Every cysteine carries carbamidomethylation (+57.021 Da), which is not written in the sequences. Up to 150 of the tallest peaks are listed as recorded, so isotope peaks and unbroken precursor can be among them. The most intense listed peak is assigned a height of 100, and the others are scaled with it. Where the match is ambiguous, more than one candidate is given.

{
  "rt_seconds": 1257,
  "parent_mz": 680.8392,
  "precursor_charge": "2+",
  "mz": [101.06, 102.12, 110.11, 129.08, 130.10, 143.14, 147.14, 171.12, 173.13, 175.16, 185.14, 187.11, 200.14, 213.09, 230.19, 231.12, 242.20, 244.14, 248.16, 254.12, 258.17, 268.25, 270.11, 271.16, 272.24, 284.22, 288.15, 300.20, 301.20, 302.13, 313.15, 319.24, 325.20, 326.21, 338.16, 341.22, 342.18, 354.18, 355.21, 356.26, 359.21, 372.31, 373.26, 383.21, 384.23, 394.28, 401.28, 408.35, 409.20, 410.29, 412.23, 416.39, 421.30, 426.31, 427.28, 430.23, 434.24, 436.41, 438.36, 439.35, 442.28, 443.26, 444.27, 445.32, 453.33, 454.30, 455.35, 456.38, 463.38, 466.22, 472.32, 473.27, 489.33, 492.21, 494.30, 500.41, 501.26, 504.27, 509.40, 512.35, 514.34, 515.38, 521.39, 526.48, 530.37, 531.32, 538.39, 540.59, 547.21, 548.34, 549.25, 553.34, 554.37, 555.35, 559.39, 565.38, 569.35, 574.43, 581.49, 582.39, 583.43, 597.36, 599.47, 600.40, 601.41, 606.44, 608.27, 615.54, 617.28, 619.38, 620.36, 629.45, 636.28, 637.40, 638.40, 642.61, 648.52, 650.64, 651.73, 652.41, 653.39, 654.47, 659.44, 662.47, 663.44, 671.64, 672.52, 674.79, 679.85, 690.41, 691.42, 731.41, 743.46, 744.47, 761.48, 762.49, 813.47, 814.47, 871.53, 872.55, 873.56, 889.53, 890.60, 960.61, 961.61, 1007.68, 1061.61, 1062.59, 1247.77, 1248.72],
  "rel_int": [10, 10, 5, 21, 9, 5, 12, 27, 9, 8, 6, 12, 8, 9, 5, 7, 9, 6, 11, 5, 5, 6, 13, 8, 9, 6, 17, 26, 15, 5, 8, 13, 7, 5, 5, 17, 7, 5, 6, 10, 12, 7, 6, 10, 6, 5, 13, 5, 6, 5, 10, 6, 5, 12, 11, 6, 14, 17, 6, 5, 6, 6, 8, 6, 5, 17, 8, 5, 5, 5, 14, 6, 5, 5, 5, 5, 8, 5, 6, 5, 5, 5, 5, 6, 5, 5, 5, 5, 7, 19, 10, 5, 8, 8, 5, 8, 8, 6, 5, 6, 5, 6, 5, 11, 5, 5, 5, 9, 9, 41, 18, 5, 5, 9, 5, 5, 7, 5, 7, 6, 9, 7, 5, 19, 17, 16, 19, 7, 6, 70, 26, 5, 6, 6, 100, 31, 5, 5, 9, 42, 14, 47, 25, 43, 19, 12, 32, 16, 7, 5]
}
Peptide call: LGETAQAAANDATK, probability 0.99
PTMs: none | Calculated mass: 1359.6630 Da | Explained intensity: 46% | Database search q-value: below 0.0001 | Protein's organism: Toxoplasma gondii | Neutral mass: 1359.664 Da | Stretches of unproven order: L1-G2
Assignments:
y1-H2O: 129.08
a2: 143.14
y1: 147.14
b2: 171.12
y2-H2O: 230.19
y2: 248.16
a3: 272.24
b3: 300.20
y3: 319.24
b4-H2O: 383.21
b4: 401.28
y4: 434.24
a5: 444.27
b5-H2O: 454.30
b5: 472.32
b5 M+1: 473.27
y5-H2O: 530.37
y5: 548.34
b6-H2O: 582.39
b6: 600.40
y6: 619.38
y6 M+1: 620.36
b7-H2O: 653.39
y7: 690.41
y7 M+1: 691.42
y8-H2O: 743.46
y8: 761.48
y8 M+1: 762.49
b9: 813.47
y9-H2O: 871.53
y9: 889.53
y9 M+1: 890.60
y10: 960.61
y10 M+1: 961.61
y11: 1061.61
y11 M+1: 1062.59

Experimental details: Sample species: Toxoplasma gondii. Proteins were proteolysed with trypsin. What were the spectra measured on? Orbitrap Eclipse. Fragment masses are of low resolution, good to about 0.5 m/z.